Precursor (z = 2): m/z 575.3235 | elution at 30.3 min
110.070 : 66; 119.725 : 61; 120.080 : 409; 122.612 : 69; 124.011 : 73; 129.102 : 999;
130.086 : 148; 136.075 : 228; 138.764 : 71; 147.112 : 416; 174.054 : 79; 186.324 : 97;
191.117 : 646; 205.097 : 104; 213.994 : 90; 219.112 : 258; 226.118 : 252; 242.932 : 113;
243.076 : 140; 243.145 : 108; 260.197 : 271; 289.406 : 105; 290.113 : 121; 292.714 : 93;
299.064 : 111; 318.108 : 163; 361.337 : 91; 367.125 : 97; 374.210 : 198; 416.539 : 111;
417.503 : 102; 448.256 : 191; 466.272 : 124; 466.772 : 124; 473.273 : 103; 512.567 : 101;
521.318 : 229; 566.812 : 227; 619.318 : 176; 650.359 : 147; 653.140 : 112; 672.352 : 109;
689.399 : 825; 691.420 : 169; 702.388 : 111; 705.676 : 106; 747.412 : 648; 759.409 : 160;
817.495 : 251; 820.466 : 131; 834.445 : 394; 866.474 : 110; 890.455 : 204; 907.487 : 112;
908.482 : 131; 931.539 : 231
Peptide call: AFNKGALGMLK
Est. probability: 99%
Calculated monoisotopic mass: 1148.6376 Da
Precursor mass error: -4.5 ppm
Share of listed intensity explained: 53%
Backbone bonds with an ion: 7 of 10
Observed mass: 1148.632 Da
Order not shown by the fragments: A1-F2, G5-L7
Ion assignments: 120.080 imm F, 129.102 y1-H2O, 130.086 y1-NH3, 147.112 y1, 191.117 a2, 219.112 b2, 243.145 int(NK), 260.197 y2, 374.210 y3-NH3, 448.256 y4, 466.272 y9^2, 466.772 y9^2 M+1, 566.812 precursor-NH3^2, 689.399 y7, 702.388 b7, 759.409 b8, 817.495 y8, 890.455 b9, 931.539 y9

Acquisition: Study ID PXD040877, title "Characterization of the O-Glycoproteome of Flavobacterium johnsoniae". The analysed material came from Flavobacterium johnsoniae UW101. Experimental condition: strain: UW101; extract: SDS-PAGE gel bands, trypsin digest. The digest was prepared with trypsin. Spectrometer: Orbitrap Fusion Lumos.